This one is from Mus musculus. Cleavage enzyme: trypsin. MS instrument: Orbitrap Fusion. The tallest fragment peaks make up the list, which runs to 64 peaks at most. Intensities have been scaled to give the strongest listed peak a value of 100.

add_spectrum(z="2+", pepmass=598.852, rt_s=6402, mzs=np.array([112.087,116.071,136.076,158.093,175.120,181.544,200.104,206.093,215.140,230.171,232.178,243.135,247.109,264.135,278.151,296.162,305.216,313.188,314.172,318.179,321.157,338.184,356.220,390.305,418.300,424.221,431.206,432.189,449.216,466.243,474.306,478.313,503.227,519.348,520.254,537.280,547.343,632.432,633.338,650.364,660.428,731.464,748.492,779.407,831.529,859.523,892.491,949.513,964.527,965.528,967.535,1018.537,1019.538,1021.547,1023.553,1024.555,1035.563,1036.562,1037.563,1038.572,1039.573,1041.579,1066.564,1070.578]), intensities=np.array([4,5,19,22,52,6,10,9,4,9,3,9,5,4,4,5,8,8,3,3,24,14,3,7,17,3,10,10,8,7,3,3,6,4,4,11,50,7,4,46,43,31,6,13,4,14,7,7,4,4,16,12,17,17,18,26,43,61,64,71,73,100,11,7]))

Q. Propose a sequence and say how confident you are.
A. [+304.2071]-LELAQYR
Posterior probability: 99%

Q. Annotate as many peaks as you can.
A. imm(R-NH3) = 112.087 | imm(Y) = 136.076 | y1-NH3 = 158.093 | y1 = 175.120 | int(ELA-H2O) = 296.162 | tag ion = 305.216 | int(LAQ) = 313.188 | int(ELA) = 314.172 | y2-NH3 = 321.157 | y2 = 338.184 | a1 = 390.305 | b1 = 418.300 | y3-NH3 = 449.216 | y3 = 466.243 | a2 = 519.348 | y4-NH3 = 520.254 | y4 = 537.280 | b2 = 547.343 | a3 = 632.432 | y5-NH3 = 633.338 | y5 = 650.364 | b3 = 660.428 | b4 = 731.464 | y6 = 779.407 | a5 = 831.529 | b5 = 859.523

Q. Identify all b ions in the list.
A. b1, b2, b3, b4 and b5.

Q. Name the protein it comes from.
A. ATP synthase F(1) complex subunit alpha, mitochondrial (Atp5f1a, Q03265), residues 435 to 441 (shared; other genes: 1).

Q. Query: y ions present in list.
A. y1, y2, y3, y4, y5 and y6.